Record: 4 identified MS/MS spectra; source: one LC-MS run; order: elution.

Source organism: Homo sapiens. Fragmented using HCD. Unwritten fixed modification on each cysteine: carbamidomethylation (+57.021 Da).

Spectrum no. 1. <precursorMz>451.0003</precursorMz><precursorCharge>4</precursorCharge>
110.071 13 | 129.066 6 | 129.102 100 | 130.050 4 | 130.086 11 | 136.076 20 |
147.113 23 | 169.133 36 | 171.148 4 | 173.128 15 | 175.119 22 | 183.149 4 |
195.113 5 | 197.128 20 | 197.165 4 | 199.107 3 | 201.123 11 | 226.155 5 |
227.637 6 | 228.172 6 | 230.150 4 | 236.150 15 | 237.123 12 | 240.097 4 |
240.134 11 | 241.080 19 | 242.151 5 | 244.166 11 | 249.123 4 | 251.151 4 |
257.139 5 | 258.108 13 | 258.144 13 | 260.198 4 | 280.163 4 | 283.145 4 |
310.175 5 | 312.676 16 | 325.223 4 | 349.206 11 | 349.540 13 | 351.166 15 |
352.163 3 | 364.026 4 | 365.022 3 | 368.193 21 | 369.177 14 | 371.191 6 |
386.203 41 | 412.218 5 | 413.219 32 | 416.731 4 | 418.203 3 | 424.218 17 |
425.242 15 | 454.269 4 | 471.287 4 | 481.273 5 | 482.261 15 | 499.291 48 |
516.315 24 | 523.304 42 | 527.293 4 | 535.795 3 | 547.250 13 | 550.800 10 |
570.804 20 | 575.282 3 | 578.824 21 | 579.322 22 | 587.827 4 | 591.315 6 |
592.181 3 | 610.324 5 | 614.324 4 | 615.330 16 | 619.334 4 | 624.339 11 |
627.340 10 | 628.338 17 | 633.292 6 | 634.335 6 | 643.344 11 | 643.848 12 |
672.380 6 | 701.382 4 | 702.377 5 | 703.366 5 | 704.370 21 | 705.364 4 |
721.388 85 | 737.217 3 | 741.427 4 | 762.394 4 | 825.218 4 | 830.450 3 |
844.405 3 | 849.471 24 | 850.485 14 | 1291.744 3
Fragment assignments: 129.102 -> y1-H2O; 130.086 -> y1-NH3; 136.076 -> Imm-Y; 147.113 -> y1; 169.133 -> internal PV-CO; 173.128 -> internal TV-CO; 197.128 -> internal PV; 199.107 -> internal PT; 201.123 -> internal TV; 226.155 -> internal KP; 228.172 -> internal VK; 230.150 -> a2; 240.097 -> internal EQ-H2O; 240.134 -> b2-H2O; 242.151 -> internal QI; 258.108 -> internal EQ; 258.144 -> b2; 310.175 -> y2; 312.676 -> y5(2+); 325.223 -> internal PVK; 349.206 -> y9(3+); 349.540 -> y9(3+) isotope; 368.193 -> b3-H2O; 369.177 -> b3-NH3; 371.191 -> internal EQI; 386.203 -> b3; 412.218 -> internal PTVN; 416.731 -> y7-NH3(2+); 424.218 -> y3; 425.242 -> y7(2+); 454.269 -> internal EPVK; 481.273 -> b4-H2O; 482.261 -> b4-NH3; 499.291 -> b4; 523.304 -> y9(2+); 575.282 -> internal PTVNY; 578.824 -> y10-H2O(2+); 579.322 -> y10-H2O(2+) isotope; 587.827 -> y10(2+); 610.324 -> b5-NH3; 624.339 -> y5; 627.340 -> b5; 643.344 -> y11-NH3(2+); 643.848 -> y11-NH3(2+) isotope; 704.370 -> y6-NH3; 721.388 -> y6; 849.471 -> y7
Possible peptides:
* KEQIQEPVKPTVNYK	0.99
Explained intensity: 66% | Organism: Homo sapiens

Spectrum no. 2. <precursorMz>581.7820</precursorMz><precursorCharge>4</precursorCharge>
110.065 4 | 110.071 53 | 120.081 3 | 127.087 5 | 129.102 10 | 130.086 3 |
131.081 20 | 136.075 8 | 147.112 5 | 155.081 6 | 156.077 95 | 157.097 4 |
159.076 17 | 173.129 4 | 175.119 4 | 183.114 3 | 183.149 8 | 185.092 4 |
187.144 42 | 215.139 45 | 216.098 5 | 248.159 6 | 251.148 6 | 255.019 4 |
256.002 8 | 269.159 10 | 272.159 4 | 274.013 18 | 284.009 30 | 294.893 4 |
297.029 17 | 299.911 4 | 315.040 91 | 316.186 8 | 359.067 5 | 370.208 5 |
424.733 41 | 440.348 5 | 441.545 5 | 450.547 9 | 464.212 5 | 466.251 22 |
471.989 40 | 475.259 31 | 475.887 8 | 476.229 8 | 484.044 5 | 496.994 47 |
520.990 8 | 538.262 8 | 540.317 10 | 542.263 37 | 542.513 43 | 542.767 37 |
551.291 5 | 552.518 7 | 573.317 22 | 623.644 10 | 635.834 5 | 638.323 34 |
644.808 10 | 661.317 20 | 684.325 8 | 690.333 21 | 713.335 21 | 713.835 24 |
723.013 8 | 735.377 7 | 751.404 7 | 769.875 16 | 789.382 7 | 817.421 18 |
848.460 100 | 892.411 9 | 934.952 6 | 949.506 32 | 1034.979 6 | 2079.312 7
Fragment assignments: 110.071 -> Imm-H; 131.081 -> a2; 136.075 -> Imm-Y; 156.077 -> y1; 159.076 -> b2; 251.148 -> y2-H2O; 269.159 -> y2; 272.159 -> internal GLT; 370.208 -> y3; 475.887 -> y13(3+); 540.317 -> y5; 542.263 -> y20(4+); 542.513 -> y20(4+) isotope; 542.767 -> y20(4+) 2nd isotope; 644.808 -> y12(2+); 661.317 -> y18(3+); 690.333 -> y19(3+); 713.335 -> y13(2+); 713.835 -> y13(2+) isotope; 769.875 -> y14(2+); 817.421 -> y8; 1034.979 -> y19(2+)
Possible peptides:
* TGPSNTEVIHNYGHGGYGLTIH	0.99
Explained intensity: 36% | Organism: Homo sapiens

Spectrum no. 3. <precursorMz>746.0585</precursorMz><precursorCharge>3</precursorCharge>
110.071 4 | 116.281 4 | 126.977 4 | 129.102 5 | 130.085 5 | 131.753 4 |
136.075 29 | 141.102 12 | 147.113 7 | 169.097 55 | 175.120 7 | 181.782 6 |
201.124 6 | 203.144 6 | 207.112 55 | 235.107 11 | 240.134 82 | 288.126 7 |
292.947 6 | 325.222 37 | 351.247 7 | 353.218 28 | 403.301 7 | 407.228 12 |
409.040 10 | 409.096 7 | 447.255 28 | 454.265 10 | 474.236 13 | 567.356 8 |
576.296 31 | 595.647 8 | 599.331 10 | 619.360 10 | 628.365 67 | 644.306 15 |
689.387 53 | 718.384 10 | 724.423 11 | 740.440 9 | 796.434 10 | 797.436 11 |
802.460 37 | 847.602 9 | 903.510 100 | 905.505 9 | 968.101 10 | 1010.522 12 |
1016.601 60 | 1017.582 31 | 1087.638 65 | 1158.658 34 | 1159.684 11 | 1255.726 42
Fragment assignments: 129.102 -> y1-H2O; 130.085 -> y1-NH3; 136.075 -> Imm-Y; 141.102 -> internal PA-CO; 147.113 -> y1; 169.097 -> internal PA; 207.112 -> internal AY-CO; 235.107 -> internal AY; 240.134 -> internal PAA; 353.218 -> internal PAAI; 447.255 -> y4; 454.265 -> internal PAAIT; 576.296 -> y5; 619.360 -> y12-H2O(2+); 628.365 -> y12(2+); 689.387 -> y6; 802.460 -> y7; 903.510 -> y8; 1016.601 -> y9; 1087.638 -> y10; 1158.658 -> y11; 1255.726 -> y12
Possible peptides:
* (+42.01)-M(+15.99)SAVSGRAYPAAITILETAQK	0.99
Explained intensity: 72% | Organism: Homo sapiens

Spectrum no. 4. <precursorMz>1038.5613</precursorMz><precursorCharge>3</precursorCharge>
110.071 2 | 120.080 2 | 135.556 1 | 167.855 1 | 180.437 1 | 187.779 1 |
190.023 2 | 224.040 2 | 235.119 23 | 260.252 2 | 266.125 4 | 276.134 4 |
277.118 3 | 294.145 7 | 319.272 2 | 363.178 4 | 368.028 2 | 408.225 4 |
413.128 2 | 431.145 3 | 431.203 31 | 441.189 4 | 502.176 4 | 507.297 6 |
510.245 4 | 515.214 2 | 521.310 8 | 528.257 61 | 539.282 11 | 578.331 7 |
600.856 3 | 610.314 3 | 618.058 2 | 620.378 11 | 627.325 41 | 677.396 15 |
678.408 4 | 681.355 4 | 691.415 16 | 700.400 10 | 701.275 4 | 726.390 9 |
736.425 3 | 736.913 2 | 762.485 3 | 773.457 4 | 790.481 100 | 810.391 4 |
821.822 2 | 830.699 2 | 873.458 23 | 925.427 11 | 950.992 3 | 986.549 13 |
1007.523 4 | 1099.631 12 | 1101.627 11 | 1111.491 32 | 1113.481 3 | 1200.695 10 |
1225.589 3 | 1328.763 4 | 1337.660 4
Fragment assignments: 110.071 -> Imm-H; 120.080 -> Imm-F; 235.119 -> internal PH; 266.125 -> internal HQ; 276.134 -> y2-H2O; 277.118 -> y2-NH3; 294.145 -> y2; 363.178 -> internal PHQ; 408.225 -> internal PPNV; 431.203 -> y3; 507.297 -> internal PPNVV; 510.245 -> y4-H2O; 521.310 -> b5; 528.257 -> y4; 539.282 -> internal PDVVQ; 578.331 -> internal PPNVVA; 620.378 -> b6; 627.325 -> y5; 691.415 -> b7; 726.390 -> y6; 762.485 -> a8; 773.457 -> b8-NH3; 790.481 -> b8; 873.458 -> y7; 986.549 -> y8; 1099.631 -> y9; 1101.627 -> b11; 1200.695 -> b12; 1328.763 -> b13
Possible peptides:
* LPPNVVAVPDVVQAAEDADILIFVVPHQF selected as M+1	0.90
Explained intensity: 75% | Organism: Homo sapiens